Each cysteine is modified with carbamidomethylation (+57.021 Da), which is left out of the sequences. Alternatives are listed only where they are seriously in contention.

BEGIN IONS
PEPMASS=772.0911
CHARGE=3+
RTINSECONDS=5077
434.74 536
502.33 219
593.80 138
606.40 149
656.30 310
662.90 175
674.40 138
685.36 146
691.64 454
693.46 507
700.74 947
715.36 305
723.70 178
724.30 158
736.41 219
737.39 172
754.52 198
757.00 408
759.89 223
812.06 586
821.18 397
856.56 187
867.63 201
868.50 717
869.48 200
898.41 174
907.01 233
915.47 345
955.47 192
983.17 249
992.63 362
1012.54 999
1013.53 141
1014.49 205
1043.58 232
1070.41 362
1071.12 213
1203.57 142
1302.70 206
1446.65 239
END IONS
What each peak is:
* 868.50 = y8
* 434.74 = y8 2+
* 955.47 = y9 +S
* 1012.54 = y10 +G
* 700.74 = y14 2+
* 757.00 = y15 2+ +I
* 821.18 = y17 2+ +GA
* 907.01 = y19 2+ +TA
* 502.33 = b5
* 674.40 = b7 +TA
* 915.47 = b10 +GAI
* 1043.58 = b12 +GA
* 1203.57 = b13 +C
* 1302.70 = b14 +V
* 1446.65 = b16 +GS
* 723.70 = b16 2+
* 1014.49 = b22 2+
* 1070.41 = b23 2+ +I
* 754.52 = y7-NH3
* 662.90 = y13-H2O 2+
* 812.06 = y17-H2O 2+
* 983.17 = y21-H2O 2+
* 656.30 = b7-H2O
* 593.80 = b13-H2O 2+ or b13-NH3 2+
* 856.56 = y18 2+ or b19-H2O 2+
* 869.48 = y8 isotope
* 1013.53 = y10 isotope
Putative peptide: AFIGLTAGAIGACVGSPADLALIR, 90%
PTMs: only the fixed ones | Elemental formula: C103H172N28O30S | Calculated mass: 2313.2515 Da | Error: -0.0 ppm

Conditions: Proteins were proteolysed with trypsin. Fragmentation was done with CID. Fragment masses are of low resolution, good to about 0.5 m/z.